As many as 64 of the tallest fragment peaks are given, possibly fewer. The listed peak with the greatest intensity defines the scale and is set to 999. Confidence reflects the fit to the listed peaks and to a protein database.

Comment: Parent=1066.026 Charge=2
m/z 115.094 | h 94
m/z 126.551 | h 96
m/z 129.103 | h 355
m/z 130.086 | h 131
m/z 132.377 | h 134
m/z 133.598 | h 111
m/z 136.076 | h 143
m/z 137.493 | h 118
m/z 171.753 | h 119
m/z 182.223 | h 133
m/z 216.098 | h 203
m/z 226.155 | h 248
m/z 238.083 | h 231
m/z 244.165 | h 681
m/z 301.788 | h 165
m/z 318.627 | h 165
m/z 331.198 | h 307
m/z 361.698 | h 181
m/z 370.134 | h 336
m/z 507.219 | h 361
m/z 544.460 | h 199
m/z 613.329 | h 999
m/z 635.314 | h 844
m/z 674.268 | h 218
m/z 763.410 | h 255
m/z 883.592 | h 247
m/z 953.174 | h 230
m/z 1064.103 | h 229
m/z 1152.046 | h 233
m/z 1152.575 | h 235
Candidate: KPRC[Carbamidomethyl]GVPDSGGFM[Oxidation]LTPGNPK
ID confidence: 0.60
Also possible: nothing close
Precursor neutral mass: 2130.037 Da
Peaks accounted for: 244.165 = y2, 613.329 = y6, 226.155 = b2, 129.103 = y1-H2O, 130.086 = y1-NH3

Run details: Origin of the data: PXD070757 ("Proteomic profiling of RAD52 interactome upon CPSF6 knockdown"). Species: Homo sapiens. Conditions of this sample: strain: HEK293T; material: cells; genotype: control shRNA; extract: anti-FLAG immunoprecipitation. Digested with trypsin. MS2 spectra: HCD, acquired on Q Exactive.